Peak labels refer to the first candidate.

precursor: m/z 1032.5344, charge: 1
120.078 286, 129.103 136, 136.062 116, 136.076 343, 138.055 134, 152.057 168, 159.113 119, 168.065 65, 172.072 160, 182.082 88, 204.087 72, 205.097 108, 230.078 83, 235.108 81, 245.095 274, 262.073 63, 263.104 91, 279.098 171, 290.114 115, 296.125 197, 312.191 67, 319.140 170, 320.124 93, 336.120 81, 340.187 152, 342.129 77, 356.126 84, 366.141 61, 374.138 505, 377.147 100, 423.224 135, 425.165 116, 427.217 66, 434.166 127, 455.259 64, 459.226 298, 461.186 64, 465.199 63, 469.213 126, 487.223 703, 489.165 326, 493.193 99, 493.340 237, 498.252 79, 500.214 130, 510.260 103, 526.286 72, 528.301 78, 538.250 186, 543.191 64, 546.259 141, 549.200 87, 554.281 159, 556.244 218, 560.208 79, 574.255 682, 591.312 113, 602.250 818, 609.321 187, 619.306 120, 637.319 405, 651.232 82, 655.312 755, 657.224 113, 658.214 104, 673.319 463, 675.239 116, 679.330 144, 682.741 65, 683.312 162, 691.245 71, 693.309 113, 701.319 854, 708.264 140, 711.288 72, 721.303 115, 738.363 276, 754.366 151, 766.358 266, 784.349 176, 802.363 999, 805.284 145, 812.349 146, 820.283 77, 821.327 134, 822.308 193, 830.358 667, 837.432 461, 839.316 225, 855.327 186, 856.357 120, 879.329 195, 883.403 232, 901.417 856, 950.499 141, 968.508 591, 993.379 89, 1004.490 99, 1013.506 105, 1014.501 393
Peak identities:
245.095 b2 +M(ox)P
374.138 b3 +E
487.223 b4 +I
574.255 b5 +S
673.319 b6 +V
802.363 b7 +E
901.417 b8 +V
528.301 y5-H2O
423.224 b4-CH4SO
469.213 b4-H2O
556.244 b5-H2O
609.321 b6-CH4SO
655.312 b6-H2O
738.363 b7-CH4SO
784.349 b7-H2O
837.432 b8-CH4SO
459.226 a4
546.259 a5
1014.501 parent-H2O
340.187 int(PEI)
427.217 int(PEIS)
526.286 int(PEISV)
Candidate: M(ox)PEISVEVL 0.99
Modifications: oxidation on M1; Elemental formula: C45H77N9O16S; Theoretical neutral mass: 1031.5209 Da; Order not shown by the fragments: M1-P2

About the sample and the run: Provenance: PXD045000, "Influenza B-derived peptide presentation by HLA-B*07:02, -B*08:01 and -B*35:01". This sample is of Homo sapiens origin. The sample: strain: C1R.B*35:01; material: B-lymphoblastoid cells; genotype: transfected with HLA-B*35:01; treatment: uninfected; extract: HLA class I peptides immunopurified with W6/32 antibody; fraction: pool 9. Digestion: none; peptides measured without protease treatment. The mass spectrometer was Q Exactive.